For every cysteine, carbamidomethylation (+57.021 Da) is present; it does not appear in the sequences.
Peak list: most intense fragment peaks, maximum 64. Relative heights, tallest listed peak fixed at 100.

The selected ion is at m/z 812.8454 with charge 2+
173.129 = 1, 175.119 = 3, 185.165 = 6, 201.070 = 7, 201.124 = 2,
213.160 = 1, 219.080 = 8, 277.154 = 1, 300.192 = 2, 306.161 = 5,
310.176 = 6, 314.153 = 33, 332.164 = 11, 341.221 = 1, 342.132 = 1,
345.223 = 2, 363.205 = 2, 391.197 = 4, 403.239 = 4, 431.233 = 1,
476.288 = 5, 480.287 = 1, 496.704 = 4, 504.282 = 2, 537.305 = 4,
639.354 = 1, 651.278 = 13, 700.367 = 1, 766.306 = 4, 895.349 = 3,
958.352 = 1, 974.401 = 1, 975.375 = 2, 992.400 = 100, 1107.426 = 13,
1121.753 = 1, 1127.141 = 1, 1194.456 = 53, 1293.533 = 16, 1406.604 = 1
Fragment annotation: y8 at 992.400; y10 at 1194.456; b3-H2O at 314.153; y11 at 1293.533; y5 at 651.278; y9 at 1107.426; b3 at 332.164; b2 at 219.080; b2-H2O at 201.070; int. LV-CO at 185.165; y2 at 306.161; y6 at 766.306; y8++ at 496.704; a4 at 403.239; y1 at 175.119; y7 at 895.349; y8-NH3 at 975.375; int. SLV at 300.192; int. SL at 201.124; int. LV at 213.160; int. DPE at 342.132; b4 at 431.233; int. SL-CO at 173.129; y12 at 1406.604
Peptide call: MSLVSDPEDSEEMR (99%)
Error: +0.4 ppm | Share of listed intensity explained: 89% | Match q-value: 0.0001 | Observed mass: 1623.676 Da

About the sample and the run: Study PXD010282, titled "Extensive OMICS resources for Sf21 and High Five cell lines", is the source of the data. Species in the dataset: Spodoptera frugiperda and Trichoplusia ni. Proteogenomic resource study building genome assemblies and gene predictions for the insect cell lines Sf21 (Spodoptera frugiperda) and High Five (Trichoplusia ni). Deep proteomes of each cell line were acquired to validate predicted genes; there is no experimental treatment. Proteins were subjected to digestion with trypsin. Processing: isotope clusters collapsed and converted to charge 1; other peaks left as measured.